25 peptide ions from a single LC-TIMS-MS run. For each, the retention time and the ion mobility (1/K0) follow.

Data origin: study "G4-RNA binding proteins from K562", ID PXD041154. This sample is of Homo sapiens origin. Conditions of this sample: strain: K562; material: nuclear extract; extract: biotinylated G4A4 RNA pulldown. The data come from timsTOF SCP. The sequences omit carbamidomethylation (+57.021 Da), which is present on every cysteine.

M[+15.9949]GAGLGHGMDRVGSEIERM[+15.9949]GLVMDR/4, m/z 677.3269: 26.4 min, 1/K0 0.910
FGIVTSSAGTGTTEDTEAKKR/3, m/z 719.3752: 15.3 min, 1/K0 0.921
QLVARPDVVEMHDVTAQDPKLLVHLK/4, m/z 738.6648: 26.5 min, 1/K0 0.971
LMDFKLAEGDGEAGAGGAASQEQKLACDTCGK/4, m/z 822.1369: 25.5 min, 1/K0 1.020
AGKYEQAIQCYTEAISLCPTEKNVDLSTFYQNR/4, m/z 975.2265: 35.8 min, 1/K0 1.117
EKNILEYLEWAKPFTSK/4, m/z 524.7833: 39.1 min, 1/K0 0.863
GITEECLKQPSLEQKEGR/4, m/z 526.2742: 16.6 min, 1/K0 0.832
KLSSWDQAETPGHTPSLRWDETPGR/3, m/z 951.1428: 23.4 min, 1/K0 0.965
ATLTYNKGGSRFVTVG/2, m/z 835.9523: 19.9 min, 1/K0 1.055
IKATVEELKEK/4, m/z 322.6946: 11.9 min, 1/K0 0.677
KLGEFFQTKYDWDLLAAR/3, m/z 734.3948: 35.6 min, 1/K0 0.945
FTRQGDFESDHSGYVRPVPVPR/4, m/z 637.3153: 18.3 min, 1/K0 0.943
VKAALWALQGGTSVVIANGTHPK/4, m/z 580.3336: 28.0 min, 1/K0 0.906
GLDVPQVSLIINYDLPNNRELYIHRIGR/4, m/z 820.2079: 36.4 min, 1/K0 0.981
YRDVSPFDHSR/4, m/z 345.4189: 14.6 min, 1/K0 0.686
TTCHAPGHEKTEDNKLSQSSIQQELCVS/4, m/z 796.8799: 19.1 min, 1/K0 0.858
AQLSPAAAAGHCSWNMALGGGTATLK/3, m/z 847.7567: 28.3 min, 1/K0 1.114
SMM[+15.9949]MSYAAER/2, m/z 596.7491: 17.1 min, 1/K0 0.888
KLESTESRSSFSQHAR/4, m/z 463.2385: 8.3 min, 1/K0 0.775
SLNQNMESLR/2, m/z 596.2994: 18.8 min, 1/K0 0.894
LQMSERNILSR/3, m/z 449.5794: 19.7 min, 1/K0 0.761
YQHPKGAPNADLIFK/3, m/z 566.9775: 19.6 min, 1/K0 0.801
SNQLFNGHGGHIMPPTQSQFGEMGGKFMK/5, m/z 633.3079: 26.8 min, 1/K0 0.922
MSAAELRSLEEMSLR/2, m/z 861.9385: 30.4 min, 1/K0 1.128
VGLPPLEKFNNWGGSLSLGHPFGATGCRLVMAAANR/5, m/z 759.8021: 37.4 min, 1/K0 1.026